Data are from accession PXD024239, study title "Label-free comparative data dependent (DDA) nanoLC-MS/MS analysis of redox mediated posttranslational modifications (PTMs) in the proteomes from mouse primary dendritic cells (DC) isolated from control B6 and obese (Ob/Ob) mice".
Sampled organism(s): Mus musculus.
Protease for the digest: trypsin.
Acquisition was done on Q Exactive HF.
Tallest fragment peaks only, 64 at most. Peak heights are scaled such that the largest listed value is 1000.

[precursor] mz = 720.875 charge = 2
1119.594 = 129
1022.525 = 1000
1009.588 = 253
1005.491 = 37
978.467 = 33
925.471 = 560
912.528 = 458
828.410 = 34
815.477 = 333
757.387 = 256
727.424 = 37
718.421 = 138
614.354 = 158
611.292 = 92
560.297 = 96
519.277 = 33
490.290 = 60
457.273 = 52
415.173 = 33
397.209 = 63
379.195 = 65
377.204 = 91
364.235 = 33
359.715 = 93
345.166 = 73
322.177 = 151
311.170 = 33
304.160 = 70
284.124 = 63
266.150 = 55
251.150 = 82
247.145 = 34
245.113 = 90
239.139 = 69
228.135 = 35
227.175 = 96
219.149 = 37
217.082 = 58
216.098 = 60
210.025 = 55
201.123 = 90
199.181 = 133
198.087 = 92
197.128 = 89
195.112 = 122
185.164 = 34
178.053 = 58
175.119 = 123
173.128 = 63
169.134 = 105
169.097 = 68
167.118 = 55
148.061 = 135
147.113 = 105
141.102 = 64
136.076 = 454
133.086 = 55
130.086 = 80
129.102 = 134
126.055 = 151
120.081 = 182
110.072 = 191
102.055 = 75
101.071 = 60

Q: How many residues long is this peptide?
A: Residues: 13.

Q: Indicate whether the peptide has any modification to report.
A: Yes. On the peptide: cyclisation to pyroglutamate on the N-terminus.

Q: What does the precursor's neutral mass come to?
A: Evaluating 2 × (m/z − 1.00728) gives 1439.735 Da.

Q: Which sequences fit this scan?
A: [Gln->pyro-Glu]-QLPPPPAPINEER
Reliability: 98%

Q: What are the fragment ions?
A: 1022.525 (y9) | 925.471 (y8) | 757.387 (y6) | 322.177 (b3) | 1119.594 (y10) | 175.119 (y1) | 560.297 (y10²⁺) | 197.128 (a2) | 102.055 (Imm-E) | 304.160 (y2) | 379.195 (y6²⁺) | 101.071 (Imm-Q) | 266.150 (internal PPA) | 1005.491 (y9-NH3) | 828.410 (y7)

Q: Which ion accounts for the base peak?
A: The peak at m/z 1022.525 is assigned to y9, which represents the last 9 residues (PPAPINEER), charge 1+.

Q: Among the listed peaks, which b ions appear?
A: b3.